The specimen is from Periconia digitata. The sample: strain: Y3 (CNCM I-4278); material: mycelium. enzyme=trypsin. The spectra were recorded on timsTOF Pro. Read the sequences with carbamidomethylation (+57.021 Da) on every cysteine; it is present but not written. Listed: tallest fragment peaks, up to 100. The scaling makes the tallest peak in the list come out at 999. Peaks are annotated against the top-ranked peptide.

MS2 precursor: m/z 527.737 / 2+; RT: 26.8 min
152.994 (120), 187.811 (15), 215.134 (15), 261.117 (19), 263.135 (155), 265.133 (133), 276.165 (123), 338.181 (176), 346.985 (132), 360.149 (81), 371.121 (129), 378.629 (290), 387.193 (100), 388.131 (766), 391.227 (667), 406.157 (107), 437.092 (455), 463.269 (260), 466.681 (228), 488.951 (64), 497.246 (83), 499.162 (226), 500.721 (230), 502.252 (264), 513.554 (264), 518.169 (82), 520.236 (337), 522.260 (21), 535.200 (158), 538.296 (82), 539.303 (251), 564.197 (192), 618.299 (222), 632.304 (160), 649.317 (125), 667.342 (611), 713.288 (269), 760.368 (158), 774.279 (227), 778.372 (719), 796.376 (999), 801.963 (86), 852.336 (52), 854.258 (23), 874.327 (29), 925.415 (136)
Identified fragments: {"263.135": "y2", "276.165": "int(FK)", "388.131": "b3", "391.227": "y3", "406.157": "int(EEF)", "499.162": "b4-H2O", "538.296": "y4", "649.317": "y5-H2O", "667.342": "y5", "778.372": "y6-H2O", "796.376": "y6", "925.415": "y7"}
First choice: EEEEFKPF
Estimated confidence: secure, 99%
PTMs: none
Formula: C49H67N9O17
Backbone bonds with an ion: 6 of 7
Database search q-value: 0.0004
Species: Periconia digitata
Observed mass: 1053.459 Da